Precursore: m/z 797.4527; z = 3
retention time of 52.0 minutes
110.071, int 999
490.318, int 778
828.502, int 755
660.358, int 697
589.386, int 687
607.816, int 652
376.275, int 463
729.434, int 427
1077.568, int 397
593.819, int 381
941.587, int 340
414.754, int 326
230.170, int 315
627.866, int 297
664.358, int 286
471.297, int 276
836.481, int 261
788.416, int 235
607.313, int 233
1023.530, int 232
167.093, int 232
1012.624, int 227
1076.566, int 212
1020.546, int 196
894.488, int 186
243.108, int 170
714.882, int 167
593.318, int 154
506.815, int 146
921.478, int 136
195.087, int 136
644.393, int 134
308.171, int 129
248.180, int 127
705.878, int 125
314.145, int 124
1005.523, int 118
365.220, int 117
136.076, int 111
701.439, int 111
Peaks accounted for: y1+ +K(tmt) 376.28 | y2+ +N 490.32 | y3+ +V 589.39 | y5+ +SW(diox) 894.49 | y6+ +E 1023.53 | y15+++ 664.36 | b5+ 729.43 | b6+ +V 828.50 | b7+ +I 941.59 | b8+ +A 1012.62 | y6-H2O+ 1005.52 | a5+ 701.44 | internal ANQ 314.15 | tag ion 230.17
Best match: (tmt)-GIETVVIANQIESW(diox)VNK(tmt)
Match confidence: 90%
Molecular formula: C101[13C]8H178N24[15N]2O33
Mass error: +4.3 ppm
Share of listed intensity explained: 42%
Bond coverage: 10 of 16
Taxon: Oceanidesulfovibrio marinus
Residues the ladder does not order: G1-I2, E3-V5, N9-I11, S13-W14

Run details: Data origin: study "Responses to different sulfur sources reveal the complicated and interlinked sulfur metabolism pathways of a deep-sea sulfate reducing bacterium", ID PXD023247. Derived from Oceanidesulfovibrio marinus. Experimental condition: run type: fraction series; strain: CS1; material: cells. The peptides result from digestion with trypsin. Which instrument and fragmentation? Q Exactive Plus and HCD.